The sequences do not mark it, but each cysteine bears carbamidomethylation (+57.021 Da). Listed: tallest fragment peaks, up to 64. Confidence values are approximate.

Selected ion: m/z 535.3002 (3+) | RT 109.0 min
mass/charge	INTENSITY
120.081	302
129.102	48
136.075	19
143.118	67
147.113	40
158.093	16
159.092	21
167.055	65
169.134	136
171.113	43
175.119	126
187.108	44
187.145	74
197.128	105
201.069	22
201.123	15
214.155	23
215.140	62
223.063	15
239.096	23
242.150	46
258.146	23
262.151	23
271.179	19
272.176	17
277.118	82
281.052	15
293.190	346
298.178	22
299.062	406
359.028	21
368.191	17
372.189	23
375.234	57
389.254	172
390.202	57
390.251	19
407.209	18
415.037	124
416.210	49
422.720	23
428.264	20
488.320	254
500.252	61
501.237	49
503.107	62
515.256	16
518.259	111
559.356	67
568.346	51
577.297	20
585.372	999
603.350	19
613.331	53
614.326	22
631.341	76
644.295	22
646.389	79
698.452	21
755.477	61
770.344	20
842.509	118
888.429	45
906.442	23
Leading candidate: QLFEIMSGLPVTIR (very high)
Modifications: none; Chemical formula: C73H122N18O20S; Theoretical neutral mass: 1602.8803 Da; Intensity explained: 72%; Cleavages seen: 10 of 13; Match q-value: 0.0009; Order not fixed by the main ion series: Q1-L2, F3-E4, T12-I13
Annotated peaks:
- 175.119: y1
- 389.254: y3
- 488.320: y4
- 585.372: y5
- 293.190: y5++
- 698.452: y6
- 755.477: y7
- 842.509: y8
- 242.150: b2
- 518.259: b4
- 631.341: b5
- 906.442: b8
- 158.093: y1-NH3
- 271.179: y2-NH3
- 568.346: y5-NH3
- 372.189: b3-NH3
- 500.252: b4-H2O
- 501.237: b4-NH3
- 613.331: b5-H2O
- 888.429: b8-H2O
- 214.155: a2
- 603.350: a5
- 143.118: internal GL-CO
- 169.134: internal PV-CO
- 171.113: internal GL
- 187.145: internal TI-CO
- 197.128: internal PV
- 201.123: internal VT
- 215.140: internal TI
- 258.146: internal SGL
- 277.118: internal FE
- 298.178: internal PVT
- 390.202: internal LFE
- 120.081: imm. F

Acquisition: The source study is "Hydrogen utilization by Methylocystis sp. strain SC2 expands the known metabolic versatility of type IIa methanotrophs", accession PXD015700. The sample was prepared from Methylocystis hydrogenophila. Sample details: strain: SC2; material: cells. Digestion protease: trypsin. Source instrument: Q Exactive.